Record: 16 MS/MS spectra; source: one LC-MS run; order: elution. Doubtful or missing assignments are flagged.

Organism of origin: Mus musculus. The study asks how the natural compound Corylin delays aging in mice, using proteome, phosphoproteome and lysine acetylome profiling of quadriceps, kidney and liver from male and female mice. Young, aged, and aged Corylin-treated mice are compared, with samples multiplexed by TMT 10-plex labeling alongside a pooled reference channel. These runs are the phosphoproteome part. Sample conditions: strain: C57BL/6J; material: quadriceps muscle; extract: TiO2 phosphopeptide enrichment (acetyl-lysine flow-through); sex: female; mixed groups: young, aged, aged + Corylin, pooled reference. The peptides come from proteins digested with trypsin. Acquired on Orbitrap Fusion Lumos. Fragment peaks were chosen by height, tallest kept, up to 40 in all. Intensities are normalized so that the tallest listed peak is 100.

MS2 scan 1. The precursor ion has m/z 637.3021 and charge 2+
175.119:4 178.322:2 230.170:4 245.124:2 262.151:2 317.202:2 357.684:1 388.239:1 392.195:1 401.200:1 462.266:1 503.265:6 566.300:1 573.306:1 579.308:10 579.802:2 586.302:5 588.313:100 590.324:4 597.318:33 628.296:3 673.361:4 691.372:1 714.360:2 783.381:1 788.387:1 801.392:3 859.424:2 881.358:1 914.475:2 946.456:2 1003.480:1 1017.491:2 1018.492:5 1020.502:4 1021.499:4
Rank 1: (tmt)-SADT(ph)QSISR
Est. probability: 99%
Explained intensity: 67%
Ion assignments:
175.119,y1
230.170,intact tag
245.124,y2-NH3
262.151,y2
317.202,b1
388.239,b2
462.266,y4
503.265,b3
586.302,b4-H3PO4
588.313,precursor-H3PO4++
590.324,y5
628.296,precursor-H2O++
673.361,y6-H3PO4
714.360,b5-H3PO4
788.387,y7-H3PO4
801.392,b6-H3PO4
859.424,y8-H3PO4
881.358,b6-H2O
914.475,b7-H3PO4

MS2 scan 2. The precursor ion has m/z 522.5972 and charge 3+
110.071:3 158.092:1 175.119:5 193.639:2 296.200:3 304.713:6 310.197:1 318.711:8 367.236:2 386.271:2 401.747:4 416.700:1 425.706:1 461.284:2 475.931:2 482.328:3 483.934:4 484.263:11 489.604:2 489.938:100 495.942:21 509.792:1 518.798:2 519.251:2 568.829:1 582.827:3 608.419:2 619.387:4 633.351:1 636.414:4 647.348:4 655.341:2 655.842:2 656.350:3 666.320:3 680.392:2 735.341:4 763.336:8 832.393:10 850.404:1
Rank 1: (tmt)-RIHPS(ph)FSQER
Est. probability: 99%
Explained intensity: 70%
Ion assignments:
110.071,immonium H
158.092,y1-NH3
175.119,y1
193.639,b1++
310.197,b3-NH3++
318.711,b3++
367.236,b4++
386.271,b1
401.747,b5-H3PO4++
416.700,y7-H3PO4++
482.328,b2-NH3
489.938,precursor-H3PO4+++
518.798,b7-H3PO4++
519.251,y4
582.827,b8-H3PO4++
608.419,a3
619.387,b3-NH3
636.414,b3
647.348,b9-H3PO4++
666.320,y5
735.341,y6-H3PO4
832.393,y7-H3PO4

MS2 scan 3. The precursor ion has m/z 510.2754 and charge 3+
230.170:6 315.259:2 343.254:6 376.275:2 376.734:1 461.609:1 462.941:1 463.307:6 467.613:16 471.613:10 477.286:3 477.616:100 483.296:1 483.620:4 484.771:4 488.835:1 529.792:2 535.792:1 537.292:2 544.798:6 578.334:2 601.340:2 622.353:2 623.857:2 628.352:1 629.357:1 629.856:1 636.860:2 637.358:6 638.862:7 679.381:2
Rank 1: (tmt)-LPS(ph)SRTDSK(tmt)
Est. probability: 55%
Also possible: (tmt)-LPSS(ph)RTDSK(tmt) (40%)
The fragments leave the site open.
Ion assignments (first sequence):
230.170,intact tag
315.259,a1
343.254,b1
376.275,y1
376.734,b5-H3PO4++
463.307,y2
477.616,precursor-H3PO4+++
484.771,b7-H3PO4++
544.798,y8-H3PO4++
578.334,y3
679.381,y4

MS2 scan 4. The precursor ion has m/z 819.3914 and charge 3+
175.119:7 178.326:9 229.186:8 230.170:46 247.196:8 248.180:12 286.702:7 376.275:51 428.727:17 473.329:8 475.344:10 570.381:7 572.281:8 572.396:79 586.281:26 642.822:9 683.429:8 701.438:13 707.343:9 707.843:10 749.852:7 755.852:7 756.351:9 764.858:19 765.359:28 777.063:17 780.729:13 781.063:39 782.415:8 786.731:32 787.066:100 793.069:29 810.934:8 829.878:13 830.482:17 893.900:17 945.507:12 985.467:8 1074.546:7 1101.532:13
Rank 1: (tmt)-AERGGSS(ph)GEELEDEEPVK(tmt)
Est. probability: 65%
Also possible: (tmt)-AERGGS(ph)SGEELEDEEPVK(tmt) (30%)
The fragments leave the site open.
Ion assignments (first sequence):
230.170,intact tag
286.702,y3++
376.275,y1
428.727,b7-H3PO4++
475.344,y2
572.396,y3
586.281,b10-H3PO4++
642.822,b11-H3PO4++
683.429,y4-H2O
701.438,y4
707.343,b12-H3PO4++
707.843,b12-H3PO4++ iso1
764.858,b13-H3PO4++
765.359,b13-H3PO4++ iso1
786.731,precursor-H3PO4+++
830.482,y5
893.900,b15-H3PO4++
945.507,y6
1074.546,y7

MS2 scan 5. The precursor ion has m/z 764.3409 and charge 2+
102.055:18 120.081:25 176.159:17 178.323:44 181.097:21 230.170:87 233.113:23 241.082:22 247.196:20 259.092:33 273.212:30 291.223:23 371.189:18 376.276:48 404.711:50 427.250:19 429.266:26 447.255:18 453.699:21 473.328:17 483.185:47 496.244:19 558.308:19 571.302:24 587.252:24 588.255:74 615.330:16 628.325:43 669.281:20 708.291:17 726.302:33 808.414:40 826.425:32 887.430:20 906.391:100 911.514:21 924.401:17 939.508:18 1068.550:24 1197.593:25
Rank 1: (tmt)-GAS(ph)GSGPTIEEVD
Est. probability: 95%
Explained intensity: 41%
Ion assignments:
102.055,immonium E
230.170,intact tag
233.113,y2
427.250,b3-H3PO4
571.302,b5-H3PO4
628.325,b6-H3PO4
669.281,b5
708.291,b6-H2O
726.302,b6
826.425,b8-H3PO4
906.391,b8-H2O
924.401,b8
939.508,b9-H3PO4
1068.550,b10-H3PO4
1197.593,b11-H3PO4

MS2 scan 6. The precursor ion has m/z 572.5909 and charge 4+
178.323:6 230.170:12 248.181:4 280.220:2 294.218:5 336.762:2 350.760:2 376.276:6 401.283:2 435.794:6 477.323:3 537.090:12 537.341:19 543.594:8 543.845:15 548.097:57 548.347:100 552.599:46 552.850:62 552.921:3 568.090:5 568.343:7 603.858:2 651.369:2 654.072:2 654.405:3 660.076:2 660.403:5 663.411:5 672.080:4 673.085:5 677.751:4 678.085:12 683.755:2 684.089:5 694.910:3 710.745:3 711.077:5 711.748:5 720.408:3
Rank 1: (tmt)-K(tmt)ITS(ph)LK(tmt)ENETK(tmt)
Est. probability: 98%
Explained intensity: 48%
Ion assignments:
230.170,intact tag
294.218,b1++
350.760,b2++
376.276,y1
401.283,b3++
435.794,b4-H3PO4++
477.323,y2
548.097,precursor-H3PO4++++
548.347,precursor-H3PO4++++ iso1
568.090,precursor-H2O++++
568.343,precursor-H2O++++ iso1
603.858,y6++
660.403,y7++
694.910,y8-H3PO4++
720.408,y4

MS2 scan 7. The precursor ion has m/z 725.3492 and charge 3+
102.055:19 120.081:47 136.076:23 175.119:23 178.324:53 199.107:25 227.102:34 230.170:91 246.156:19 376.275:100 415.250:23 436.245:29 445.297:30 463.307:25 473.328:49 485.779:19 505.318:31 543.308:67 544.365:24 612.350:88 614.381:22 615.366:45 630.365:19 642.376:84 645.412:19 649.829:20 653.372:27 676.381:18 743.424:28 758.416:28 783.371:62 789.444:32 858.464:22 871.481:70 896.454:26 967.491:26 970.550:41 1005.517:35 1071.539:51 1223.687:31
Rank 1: (tmt)-NAAGVFSEPSESTGAIT(ph)AR
Est. probability: 40%
Also possible: (tmt)-NAAGVFSEPSES(ph)TGAITAR (25%); (tmt)-NAAGVFSEPSEST(ph)GAITAR (20%)
The fragments leave the site open.
Ion assignments (first sequence):
102.055,immonium E
120.081,immonium F
175.119,y1
230.170,intact tag
246.156,y2
415.250,b2
543.308,b4
614.381,a5
642.376,b5
758.416,y8-H3PO4
789.444,b6
858.464,b7-H2O
1005.517,b8
1071.539,y11-H3PO4

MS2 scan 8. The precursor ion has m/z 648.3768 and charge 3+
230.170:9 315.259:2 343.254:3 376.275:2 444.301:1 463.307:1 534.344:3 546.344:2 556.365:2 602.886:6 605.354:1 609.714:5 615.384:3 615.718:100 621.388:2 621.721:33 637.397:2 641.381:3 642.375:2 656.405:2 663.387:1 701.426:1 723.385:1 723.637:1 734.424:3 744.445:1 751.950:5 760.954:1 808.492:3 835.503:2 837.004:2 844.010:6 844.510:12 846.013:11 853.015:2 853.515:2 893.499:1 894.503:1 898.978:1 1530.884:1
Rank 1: (tmt)-ITQS(ph)LK(tmt)AEASK(tmt)
Est. probability: 99%
Explained intensity: 63%
Ion assignments:
230.170,intact tag
315.259,a1
343.254,b1
376.275,y1
444.301,b2
463.307,y2
534.344,y3
546.344,y6++
556.365,b6-H3PO4++
602.886,y7++
605.354,b6++
615.718,precursor-H3PO4+++
637.397,y8-H3PO4++
641.381,b4-H3PO4
642.375,precursor-H2O+++
656.405,b8-H3PO4++
663.387,y4
701.426,y9-H3PO4++
734.424,y5
751.950,y10-H3PO4++

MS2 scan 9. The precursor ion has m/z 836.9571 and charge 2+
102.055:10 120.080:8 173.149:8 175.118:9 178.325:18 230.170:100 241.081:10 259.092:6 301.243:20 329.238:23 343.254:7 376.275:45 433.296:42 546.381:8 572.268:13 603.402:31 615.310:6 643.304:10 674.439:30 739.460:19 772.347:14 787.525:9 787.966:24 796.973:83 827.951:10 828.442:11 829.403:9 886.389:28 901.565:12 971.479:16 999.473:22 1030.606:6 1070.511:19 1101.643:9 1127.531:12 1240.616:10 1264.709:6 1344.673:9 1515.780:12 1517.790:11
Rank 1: (tmt)-VY(ph)AENIAGIGK(tmt)
Est. probability: 99%
Explained intensity: 73%
Ion assignments:
102.055,immonium E
230.170,intact tag
301.243,a1
329.238,b1
376.275,y1
433.296,y2
546.381,y3
572.268,b2
603.402,y4
615.310,a3
643.304,b3
674.439,y5
772.347,b4
787.525,y6
787.966,precursor-H3PO4++
827.951,precursor-H2O++
828.442,precursor-NH3++
886.389,b5
901.565,y7
971.479,a6
999.473,b6
1030.606,y8
1070.511,b7
1101.643,y9
1127.531,b8
1240.616,b9
1344.673,y10

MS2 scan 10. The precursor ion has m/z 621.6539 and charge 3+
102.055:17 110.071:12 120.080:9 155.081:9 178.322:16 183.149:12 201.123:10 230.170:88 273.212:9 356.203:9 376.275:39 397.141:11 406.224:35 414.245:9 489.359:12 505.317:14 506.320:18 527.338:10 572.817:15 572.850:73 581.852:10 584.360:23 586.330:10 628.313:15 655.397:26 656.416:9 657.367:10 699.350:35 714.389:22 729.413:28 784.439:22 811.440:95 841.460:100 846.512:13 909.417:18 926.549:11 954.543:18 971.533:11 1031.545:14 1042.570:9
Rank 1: (tmt)-SPLGAEGIPGATAGLS(ph)R
Est. probability: 60%
Also possible: (tmt)-SPLGAEGIPGAT(ph)AGLSR (35%)
The fragments leave the site open.
Ion assignments (first sequence):
102.055,immonium E
155.081,PG internal
230.170,intact tag
406.224,y9-H3PO4++
414.245,y4-H3PO4
527.338,b3
584.360,b4
586.330,y6-H3PO4
655.397,b5
657.367,y7-H3PO4
714.389,y8-H3PO4
784.439,b6
811.440,y9-H3PO4
841.460,b7
909.417,y9
926.549,a8
954.543,b8

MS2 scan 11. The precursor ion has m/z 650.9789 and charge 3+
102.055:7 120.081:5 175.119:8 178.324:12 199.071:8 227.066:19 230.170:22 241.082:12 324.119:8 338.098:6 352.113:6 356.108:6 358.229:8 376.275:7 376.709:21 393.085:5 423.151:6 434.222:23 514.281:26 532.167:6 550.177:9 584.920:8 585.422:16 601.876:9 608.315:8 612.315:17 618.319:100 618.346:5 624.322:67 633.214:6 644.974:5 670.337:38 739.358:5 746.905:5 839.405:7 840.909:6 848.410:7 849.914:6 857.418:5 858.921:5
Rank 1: (tmt)-QSS(ph)PFLDDC(mmts)K(tmt)AR
Est. probability: 80%
Also possible: (tmt)-QS(ph)SPFLDDC(mmts)K(tmt)AR (10%)
The fragments leave the site open.
Ion assignments (first sequence):
120.081,immonium F
175.119,y1
230.170,intact tag
358.229,b1
376.709,y4++
434.222,y5++
514.281,b3-H3PO4
618.319,precursor-H3PO4+++
644.974,precursor-H2O+++
670.337,y9++

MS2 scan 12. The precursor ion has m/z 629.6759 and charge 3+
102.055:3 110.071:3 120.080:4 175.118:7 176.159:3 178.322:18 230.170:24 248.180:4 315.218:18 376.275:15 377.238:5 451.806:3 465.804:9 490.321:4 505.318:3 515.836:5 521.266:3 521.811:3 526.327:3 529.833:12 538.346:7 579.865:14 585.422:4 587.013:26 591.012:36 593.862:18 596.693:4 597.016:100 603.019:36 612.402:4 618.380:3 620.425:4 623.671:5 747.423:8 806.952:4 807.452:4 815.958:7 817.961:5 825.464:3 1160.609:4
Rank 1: (tmt)-FIQELSGSS(ph)PK(tmt)R
Est. probability: 65%
Also possible: (tmt)-FIQELSGS(ph)SPK(tmt)R (15%); (tmt)-FIQELS(ph)GSSPK(tmt)R (15%)
The fragments leave the site open.
Ion assignments (first sequence):
102.055,immonium E
120.080,immonium F
175.118,y1
230.170,intact tag
315.218,y3++
377.238,b1
490.321,b2
521.811,y8-H3PO4++
597.016,precursor-H3PO4+++
612.402,y3-NH3
618.380,b3
623.671,precursor-H2O+++
747.423,b4
1160.609,b9-H3PO4

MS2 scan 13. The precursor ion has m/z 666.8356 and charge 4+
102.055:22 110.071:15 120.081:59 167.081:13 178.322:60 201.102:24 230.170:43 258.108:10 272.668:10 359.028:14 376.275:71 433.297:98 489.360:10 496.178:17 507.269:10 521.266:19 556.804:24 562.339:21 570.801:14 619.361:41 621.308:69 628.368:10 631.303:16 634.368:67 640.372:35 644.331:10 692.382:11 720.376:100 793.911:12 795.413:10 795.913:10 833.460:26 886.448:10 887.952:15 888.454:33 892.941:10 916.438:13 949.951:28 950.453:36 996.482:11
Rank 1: (tmt)-DFEVIAEEQIHQDDFGEGK(tmt)
Est. probability: 99%
Explained intensity: 64%
Ion assignments:
102.055,immonium E
110.071,immonium H
120.081,immonium F
230.170,intact tag
258.108,EQ internal
272.668,y3-H2O++
376.275,y1
433.297,y2
496.178,HQDD internal
507.269,QIHQ internal
562.339,y3
619.361,y4
621.308,b3
631.303,y9++
692.382,a4
720.376,b4
833.460,b5
916.438,y14++
949.951,b14++
950.453,b14++ iso1
996.482,y7

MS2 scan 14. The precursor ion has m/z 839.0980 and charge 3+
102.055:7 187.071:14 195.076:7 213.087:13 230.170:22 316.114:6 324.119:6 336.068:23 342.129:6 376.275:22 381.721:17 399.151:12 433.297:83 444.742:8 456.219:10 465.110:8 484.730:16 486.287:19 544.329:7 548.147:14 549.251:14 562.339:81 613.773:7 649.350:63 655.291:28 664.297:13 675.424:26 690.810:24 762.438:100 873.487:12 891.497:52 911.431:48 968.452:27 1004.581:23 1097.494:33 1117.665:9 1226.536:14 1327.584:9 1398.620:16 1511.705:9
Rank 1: (tmt)-GAGAYIC(mmts)GEETALIESIEGK(tmt)
Est. probability: 99%
Explained intensity: 79%
Ion assignments:
102.055,immonium E
187.071,GE internal
230.170,intact tag
316.114,GEE internal
336.068,C(mmts)GE internal
376.275,y1
433.297,y2
465.110,C(mmts)GEE internal
486.287,b4
544.329,y3-H2O
562.339,y3
649.350,b5
675.424,y4
762.438,b6
873.487,y6-H2O
891.497,y6
911.431,b7
968.452,b8
1004.581,y7
1097.494,b9
1117.665,y8
1226.536,b10
1327.584,b11
1398.620,b12
1511.705,b13

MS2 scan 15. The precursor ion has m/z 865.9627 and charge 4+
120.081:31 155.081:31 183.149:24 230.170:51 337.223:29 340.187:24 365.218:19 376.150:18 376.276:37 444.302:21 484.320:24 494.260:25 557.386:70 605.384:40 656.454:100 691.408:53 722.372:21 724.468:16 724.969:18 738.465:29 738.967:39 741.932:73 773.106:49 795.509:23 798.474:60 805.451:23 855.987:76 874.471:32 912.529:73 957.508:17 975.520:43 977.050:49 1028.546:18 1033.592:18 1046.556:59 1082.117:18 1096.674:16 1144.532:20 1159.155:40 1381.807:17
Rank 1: (tmt)-LTLVC(mmts)S(ph)TAPGPLELDLTGDLESFK(tmt)K(tmt)
Est. probability: 80%
Also possible: (tmt)-LTLVC(mmts)ST(ph)APGPLELDLTGDLESFK(tmt)K(tmt) (15%)
The fragments leave the site open.
Ion assignments (first sequence):
120.081,immonium F
155.081,PG internal
230.170,intact tag
340.187,PLE internal
365.218,PGPL internal
376.276,y1
444.302,b2
484.320,y4++
494.260,PGPLE internal
557.386,b3
605.384,y6++
656.454,b4
691.408,y8++
741.932,y9++
773.106,y17+++
798.474,y10++
805.451,b5
855.987,y11++
874.471,b6-H3PO4
912.529,y12++
975.520,b7-H3PO4
977.050,y13++
1033.592,y14++
1046.556,b8-H3PO4
1082.117,y15++
1096.674,y5
1144.532,b8
1159.155,y17++
1381.807,y8

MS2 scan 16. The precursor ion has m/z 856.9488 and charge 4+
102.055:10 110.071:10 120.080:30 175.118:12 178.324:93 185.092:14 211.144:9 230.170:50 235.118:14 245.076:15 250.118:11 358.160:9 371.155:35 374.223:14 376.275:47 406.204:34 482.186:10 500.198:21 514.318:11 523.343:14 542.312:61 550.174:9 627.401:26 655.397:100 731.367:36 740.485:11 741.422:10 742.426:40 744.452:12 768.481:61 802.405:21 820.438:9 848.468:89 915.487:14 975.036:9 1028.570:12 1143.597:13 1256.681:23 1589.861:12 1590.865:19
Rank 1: (tmt)-GSPALLPST(ph)PTM(ox)PLFPHVLDLLAPLDGSSR
Est. probability: 60%
Also possible: (tmt)-GSPALLPS(ph)TPTM(ox)PLFPHVLDLLAPLDGSSR (20%); (tmt)-GSPALLPSTPT(ph)M(ox)PLFPHVLDLLAPLDGSSR (10%)
The fragments leave the site open.
Ion assignments (first sequence):
110.071,immonium H
120.080,immonium F
175.118,y1
185.092,SP internal
211.144,LP internal
230.170,intact tag
235.118,PH internal
374.223,b2
406.204,y4
514.318,a4
542.312,b4
627.401,a5
655.397,b5
731.367,y7
740.485,a6
768.481,b6
802.405,y8
915.487,y9
1028.570,y10
1143.597,y11
1256.681,y12
1589.861,y15
1590.865,b14-H3PO4